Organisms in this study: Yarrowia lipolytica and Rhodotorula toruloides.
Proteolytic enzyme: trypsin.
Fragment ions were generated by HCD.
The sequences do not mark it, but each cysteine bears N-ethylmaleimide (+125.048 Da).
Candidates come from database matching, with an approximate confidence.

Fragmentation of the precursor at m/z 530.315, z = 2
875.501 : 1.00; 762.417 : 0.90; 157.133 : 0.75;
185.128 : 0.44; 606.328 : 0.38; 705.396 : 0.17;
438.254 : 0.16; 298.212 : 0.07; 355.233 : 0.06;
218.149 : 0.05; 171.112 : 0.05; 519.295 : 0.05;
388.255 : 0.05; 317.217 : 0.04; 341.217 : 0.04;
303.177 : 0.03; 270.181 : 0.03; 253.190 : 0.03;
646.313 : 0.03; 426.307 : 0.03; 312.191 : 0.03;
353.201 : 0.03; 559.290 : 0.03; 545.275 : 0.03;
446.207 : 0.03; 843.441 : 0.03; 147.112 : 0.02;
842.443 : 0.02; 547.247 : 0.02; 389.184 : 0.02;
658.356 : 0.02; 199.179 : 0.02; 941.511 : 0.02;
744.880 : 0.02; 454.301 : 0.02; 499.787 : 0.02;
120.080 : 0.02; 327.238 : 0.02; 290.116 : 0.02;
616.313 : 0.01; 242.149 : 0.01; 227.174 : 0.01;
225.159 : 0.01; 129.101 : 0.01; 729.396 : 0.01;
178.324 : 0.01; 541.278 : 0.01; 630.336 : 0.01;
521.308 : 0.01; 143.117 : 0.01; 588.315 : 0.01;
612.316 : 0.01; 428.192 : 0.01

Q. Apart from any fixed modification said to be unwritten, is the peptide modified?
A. No modification to report.

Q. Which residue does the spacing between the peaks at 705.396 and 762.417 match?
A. The separation is 57.021, consistent with glycine (G) at residue mass 57.021.

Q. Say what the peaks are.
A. 129.101 (y1-18) | 143.117 (int(LG-28)) | 147.112 (y1) | 157.133 (a2) | 171.112 (int(LG)) | 185.128 (b2) | 199.179 (int(IL-28)) | 218.149 (y2) | 227.174 (int(IL)) | 242.149 (int(AVA)) | 270.181 (int(LGV)) | 290.116 (int(SMA)) | 298.212 (b3) | 317.217 (y3) | 327.238 (a4) | 353.201 (y7^2+) | 355.233 (b4) | 388.255 (y4) | 389.184 (int(VSMA)) | 426.307 (a5) | 438.254 (y9^2+) | 454.301 (b5) | 519.295 (y5) | 521.308 (p-18^2+) | 588.315 (y6-18) | 606.328 (y6) | 705.396 (y7) | 762.417 (y8) | 875.501 (y9)

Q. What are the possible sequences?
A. AILGVSMAVAK [0.99]

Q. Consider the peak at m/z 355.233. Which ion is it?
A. Peak at m/z 355.233, assigned b4: the first 4 residues (AILG), charge 1+.

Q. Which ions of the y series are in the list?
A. y1, y2, y3, y4, y5, y6, y7, y8 and y9.